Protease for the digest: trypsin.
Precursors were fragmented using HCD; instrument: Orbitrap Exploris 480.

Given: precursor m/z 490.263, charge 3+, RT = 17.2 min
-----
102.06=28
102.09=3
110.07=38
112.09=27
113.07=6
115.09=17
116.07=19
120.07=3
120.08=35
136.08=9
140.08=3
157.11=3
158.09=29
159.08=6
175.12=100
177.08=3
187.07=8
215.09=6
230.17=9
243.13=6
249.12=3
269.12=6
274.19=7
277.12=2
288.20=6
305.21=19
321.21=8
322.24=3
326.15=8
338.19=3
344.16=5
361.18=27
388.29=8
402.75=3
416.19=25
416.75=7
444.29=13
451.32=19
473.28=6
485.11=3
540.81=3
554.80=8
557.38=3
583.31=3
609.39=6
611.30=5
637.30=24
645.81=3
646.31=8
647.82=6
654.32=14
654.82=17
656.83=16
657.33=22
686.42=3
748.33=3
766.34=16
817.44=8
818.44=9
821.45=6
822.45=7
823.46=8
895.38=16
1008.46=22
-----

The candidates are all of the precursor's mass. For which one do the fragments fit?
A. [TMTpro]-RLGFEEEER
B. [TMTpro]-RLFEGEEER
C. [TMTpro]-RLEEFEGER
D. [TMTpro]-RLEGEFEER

Best fit: C

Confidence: 0.99
Peak identities:
175.12: y1+ +R
361.18: y3+ +GE
637.30: y5+ +FE
766.34: y6+ +E
895.38: y7+ +E
1008.46: y8+ +L
416.75: b4++
554.80: b6++ +FE
583.31: b7++ +G
157.11: y1-H2O+
158.09: y1-NH3+
344.16: y3-NH3+
748.33: y6-H2O+
557.38: b2-NH3+
686.42: b3-NH3+
102.06: immonium E
112.09: immonium R-NH3
120.08: immonium F
305.21: intact tag